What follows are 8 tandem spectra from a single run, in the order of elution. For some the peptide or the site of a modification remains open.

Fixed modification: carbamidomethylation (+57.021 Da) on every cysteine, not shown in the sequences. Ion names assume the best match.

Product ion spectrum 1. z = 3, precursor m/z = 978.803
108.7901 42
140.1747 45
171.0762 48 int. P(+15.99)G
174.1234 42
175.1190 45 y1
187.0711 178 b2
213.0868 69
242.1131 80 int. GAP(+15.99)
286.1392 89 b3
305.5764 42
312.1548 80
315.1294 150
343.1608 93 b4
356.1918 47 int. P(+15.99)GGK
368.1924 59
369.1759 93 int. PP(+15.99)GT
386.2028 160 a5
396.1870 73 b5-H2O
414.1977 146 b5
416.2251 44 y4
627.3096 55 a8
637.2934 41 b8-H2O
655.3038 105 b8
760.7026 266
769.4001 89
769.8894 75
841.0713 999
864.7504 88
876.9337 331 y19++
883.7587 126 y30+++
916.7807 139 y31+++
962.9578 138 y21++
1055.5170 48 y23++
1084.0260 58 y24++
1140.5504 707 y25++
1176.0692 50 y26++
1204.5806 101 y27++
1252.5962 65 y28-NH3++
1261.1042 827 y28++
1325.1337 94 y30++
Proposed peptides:
1. GEVGAP(+15.99)GAP(+15.99)GGKGDSGAP(+15.99)GERGPP(+15.99)GTAGIP(+15.99)GAR - 35%
Precursor neutral mass: 2933.387 Da

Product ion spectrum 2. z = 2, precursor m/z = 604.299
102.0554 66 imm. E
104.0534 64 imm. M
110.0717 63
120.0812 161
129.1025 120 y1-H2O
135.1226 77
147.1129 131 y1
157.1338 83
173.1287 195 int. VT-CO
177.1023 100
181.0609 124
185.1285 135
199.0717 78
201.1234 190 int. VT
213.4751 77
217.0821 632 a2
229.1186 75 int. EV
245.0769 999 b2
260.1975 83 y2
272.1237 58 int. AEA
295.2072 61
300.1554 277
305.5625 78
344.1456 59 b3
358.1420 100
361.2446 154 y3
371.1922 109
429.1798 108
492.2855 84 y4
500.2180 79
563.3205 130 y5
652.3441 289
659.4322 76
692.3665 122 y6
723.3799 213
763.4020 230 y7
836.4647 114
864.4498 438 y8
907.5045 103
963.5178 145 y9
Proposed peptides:
1. DEVTAEAMTLK - 99%
Elemental formula: C50H86N12O20S
Calculated mass: 1206.5802 Da
Backbone bonds with an ion: 9 of 10
Precursor neutral mass: 1206.583 Da

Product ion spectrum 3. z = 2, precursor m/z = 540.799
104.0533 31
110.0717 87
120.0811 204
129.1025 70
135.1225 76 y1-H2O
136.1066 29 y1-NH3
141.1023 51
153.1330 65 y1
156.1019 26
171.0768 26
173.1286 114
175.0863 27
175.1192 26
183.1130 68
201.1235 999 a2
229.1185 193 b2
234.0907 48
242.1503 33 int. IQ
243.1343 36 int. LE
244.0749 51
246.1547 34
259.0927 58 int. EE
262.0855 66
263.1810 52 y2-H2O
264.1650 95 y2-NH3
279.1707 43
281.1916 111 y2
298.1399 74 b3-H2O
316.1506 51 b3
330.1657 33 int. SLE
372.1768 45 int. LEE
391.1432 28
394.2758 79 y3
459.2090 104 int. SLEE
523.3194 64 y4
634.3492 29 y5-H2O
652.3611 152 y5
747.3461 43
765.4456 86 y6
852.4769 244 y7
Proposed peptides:
1. DLSLEEIQK(+6.02) - 99%
Elemental formula: C40[13C]6H79N11O18
Calculated mass: 1079.5806 Da
Backbone bonds with an ion: 7 of 8
Precursor neutral mass: 1079.583 Da

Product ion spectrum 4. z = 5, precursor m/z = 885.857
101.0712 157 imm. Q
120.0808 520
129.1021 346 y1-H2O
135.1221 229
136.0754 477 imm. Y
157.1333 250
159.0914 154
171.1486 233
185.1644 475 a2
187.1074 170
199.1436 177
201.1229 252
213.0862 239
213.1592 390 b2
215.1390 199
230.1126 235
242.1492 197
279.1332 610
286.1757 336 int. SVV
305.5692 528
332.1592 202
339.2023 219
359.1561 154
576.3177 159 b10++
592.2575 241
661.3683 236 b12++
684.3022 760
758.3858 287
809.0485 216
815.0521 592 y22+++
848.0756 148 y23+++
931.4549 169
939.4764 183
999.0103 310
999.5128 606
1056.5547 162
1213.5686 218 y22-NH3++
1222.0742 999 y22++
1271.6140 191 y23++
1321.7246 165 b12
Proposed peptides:
1. VILKEPDLQDLGIYSVVVPDADEDTSASHTLTEEELNKLK isolated at M+1 - 60%
Precursor neutral mass: 4424.249 Da (M+1 peak)

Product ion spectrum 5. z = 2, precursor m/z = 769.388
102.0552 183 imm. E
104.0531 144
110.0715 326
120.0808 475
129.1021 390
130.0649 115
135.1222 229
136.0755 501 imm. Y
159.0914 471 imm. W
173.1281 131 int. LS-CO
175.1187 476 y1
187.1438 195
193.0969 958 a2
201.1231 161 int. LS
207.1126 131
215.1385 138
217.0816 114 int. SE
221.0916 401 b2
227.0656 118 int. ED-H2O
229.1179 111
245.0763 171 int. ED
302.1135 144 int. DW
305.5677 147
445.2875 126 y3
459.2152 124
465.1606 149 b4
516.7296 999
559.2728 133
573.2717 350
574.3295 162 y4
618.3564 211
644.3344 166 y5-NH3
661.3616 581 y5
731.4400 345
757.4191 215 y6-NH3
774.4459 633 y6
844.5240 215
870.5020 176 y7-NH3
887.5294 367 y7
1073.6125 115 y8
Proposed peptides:
1. GYEDWLLSEIR(+0.98)R - 90%
Elemental formula: C69H104N18O22
Calculated mass: 1536.7573 Da
Backbone bonds with an ion: 8 of 11
Precursor neutral mass: 1536.761 Da

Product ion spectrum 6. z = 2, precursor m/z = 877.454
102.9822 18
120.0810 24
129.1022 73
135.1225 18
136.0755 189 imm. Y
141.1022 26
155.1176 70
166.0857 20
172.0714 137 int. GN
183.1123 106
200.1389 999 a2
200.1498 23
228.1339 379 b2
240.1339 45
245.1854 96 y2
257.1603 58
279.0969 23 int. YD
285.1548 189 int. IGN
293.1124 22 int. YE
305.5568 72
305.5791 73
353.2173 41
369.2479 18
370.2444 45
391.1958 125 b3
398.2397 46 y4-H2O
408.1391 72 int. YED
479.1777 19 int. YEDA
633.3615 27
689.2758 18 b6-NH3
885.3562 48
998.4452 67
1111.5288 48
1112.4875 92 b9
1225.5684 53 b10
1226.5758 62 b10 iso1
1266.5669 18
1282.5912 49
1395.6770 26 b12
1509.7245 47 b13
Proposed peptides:
1. NIYEDAKYDIIGNIL - 90%
Elemental formula: C80H124N18O26
Calculated mass: 1752.8934 Da
Backbone bonds with an ion: 6 of 14
Precursor neutral mass: 1752.893 Da

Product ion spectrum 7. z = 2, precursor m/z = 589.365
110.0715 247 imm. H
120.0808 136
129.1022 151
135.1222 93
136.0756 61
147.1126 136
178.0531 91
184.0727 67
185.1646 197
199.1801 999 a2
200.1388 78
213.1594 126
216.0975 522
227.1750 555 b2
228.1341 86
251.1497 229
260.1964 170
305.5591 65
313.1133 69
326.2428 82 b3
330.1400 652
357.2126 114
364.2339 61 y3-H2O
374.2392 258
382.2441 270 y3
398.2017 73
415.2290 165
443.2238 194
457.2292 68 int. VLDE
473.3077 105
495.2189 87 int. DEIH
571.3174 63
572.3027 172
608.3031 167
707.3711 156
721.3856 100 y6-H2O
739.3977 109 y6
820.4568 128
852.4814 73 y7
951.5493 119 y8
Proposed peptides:
1. LIVLDEIHLL - 80%
Precursor neutral mass: 1176.715 Da

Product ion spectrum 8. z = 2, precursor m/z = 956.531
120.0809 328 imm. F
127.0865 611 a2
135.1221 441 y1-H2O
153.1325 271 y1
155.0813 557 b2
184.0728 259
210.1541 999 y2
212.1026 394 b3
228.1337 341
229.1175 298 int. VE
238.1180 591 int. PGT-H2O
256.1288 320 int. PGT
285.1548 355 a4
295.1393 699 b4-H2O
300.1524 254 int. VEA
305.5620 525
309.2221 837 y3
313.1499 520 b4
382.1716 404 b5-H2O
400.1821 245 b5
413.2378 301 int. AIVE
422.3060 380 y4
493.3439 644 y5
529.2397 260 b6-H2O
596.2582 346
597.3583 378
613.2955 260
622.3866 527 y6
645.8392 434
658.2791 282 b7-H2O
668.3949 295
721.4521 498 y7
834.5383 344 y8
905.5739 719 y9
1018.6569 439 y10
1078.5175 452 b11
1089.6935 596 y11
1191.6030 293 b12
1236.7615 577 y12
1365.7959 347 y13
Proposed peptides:
1. GPGTSFEFALAIVEALVGK(+6.02) - 99%
Elemental formula: C83[13C]6H140N20O26
Calculated mass: 1911.0449 Da
Backbone bonds with an ion: 17 of 18
Precursor neutral mass: 1911.047 Da

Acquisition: The sample was sourced from Mus musculus. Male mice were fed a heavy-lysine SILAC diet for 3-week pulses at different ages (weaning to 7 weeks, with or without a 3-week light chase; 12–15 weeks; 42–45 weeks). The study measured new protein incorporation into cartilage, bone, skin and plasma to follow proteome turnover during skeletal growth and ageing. Experimental condition: treatment: pulsed SILAC heavy lysine diet. The peptides result from digestion with trypsin. The spectra were recorded with HCD fragmentation.